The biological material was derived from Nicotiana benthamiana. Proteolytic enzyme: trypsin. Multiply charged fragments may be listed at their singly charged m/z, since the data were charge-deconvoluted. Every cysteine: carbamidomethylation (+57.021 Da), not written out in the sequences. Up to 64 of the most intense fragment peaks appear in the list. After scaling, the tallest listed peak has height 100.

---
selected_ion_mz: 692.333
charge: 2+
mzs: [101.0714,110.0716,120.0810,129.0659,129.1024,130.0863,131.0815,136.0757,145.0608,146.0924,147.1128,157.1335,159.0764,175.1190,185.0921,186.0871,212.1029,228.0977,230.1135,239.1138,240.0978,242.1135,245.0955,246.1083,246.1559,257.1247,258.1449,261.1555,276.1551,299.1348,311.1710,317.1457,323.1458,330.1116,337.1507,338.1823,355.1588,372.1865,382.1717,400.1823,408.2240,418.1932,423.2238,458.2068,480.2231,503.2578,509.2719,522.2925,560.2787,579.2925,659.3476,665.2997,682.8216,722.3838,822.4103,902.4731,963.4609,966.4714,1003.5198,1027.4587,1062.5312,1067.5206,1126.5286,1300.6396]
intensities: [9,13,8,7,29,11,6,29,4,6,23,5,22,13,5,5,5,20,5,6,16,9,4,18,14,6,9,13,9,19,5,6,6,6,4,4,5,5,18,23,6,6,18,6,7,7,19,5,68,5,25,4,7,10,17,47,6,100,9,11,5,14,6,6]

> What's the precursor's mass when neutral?
The m/z less the proton mass (1.00728), all multiplied by 2, is 1382.651 Da.

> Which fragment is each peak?
147.11 [y1]; 261.16 [y2]; 408.22 [y3]; 509.27 [y4]; 722.38 [y6]; 966.47 [y8]; 1067.52 [y9]; 159.08 [b2]; 246.11 [b3]; 317.15 [b4]; 418.19 [b5]; 129.10 [y1-18]; 130.09 [y1-17]; 902.47 [y8-64]; 1003.52 [y9-64]; 228.10 [b3-18]; 299.13 [b4-18]; 400.18 [b5-18]; 131.08 [a2]; 458.21 [internal-PM[+15.9949]NV]; 120.08 [F immonium]

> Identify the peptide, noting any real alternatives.
TGSATPM[+15.9949]NVTFNK
Confidence in the match: 99%

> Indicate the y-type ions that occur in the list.
y1, y2, y3, y4, y6, y8 and y9.

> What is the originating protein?
Uncharacterized protein LOC107809946 (LOC107809946, A0A1S4BMR2, Nicotiana tabacum), residues 138 to 150 (shared; other genes: 2).

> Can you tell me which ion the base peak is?
You are looking at y8 at m/z 966.4714, which corresponds to the last 8 residues (PMNVTFNK), charge 1+.